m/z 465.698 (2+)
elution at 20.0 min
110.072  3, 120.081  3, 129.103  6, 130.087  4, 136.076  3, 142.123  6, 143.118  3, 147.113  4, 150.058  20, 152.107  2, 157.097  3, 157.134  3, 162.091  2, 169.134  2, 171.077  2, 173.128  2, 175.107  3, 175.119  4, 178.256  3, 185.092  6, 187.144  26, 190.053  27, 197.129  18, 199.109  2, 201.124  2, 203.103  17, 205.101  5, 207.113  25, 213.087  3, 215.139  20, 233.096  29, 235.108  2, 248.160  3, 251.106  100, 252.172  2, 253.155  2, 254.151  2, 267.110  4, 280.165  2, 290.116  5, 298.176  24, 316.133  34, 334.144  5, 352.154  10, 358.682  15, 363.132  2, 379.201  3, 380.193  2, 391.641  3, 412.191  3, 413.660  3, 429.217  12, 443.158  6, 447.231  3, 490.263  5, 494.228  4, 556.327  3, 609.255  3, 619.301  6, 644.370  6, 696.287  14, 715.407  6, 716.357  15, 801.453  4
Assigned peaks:
  147.113 y1 +K
  248.160 y2 +T
  379.201 y3 +M
  494.228 y4 +D
  609.255 y5 +D
  696.287 y6 +S
  235.108 b2 +SF
  129.103 y1-H2O
  130.087 y1-NH3
  207.113 a2
  120.081 imm F
Peptide: SFSDDMTK
Assignment confidence: 90%
Formula: C38H59N9O16S; Intensity explained: 12%; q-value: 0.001; Measured neutral mass: 929.381 Da; Peptide ends: one end was not made by the enzyme

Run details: The sample was obtained from Moorella thermoacetica ATCC 39073. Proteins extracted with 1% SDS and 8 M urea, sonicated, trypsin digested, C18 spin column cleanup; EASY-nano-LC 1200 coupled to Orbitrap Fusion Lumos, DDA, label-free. Sample details: strain: ATCC 39073. Proteolysis was carried out with trypsin. MS instrument: Orbitrap Fusion Lumos | fragmentation: HCD.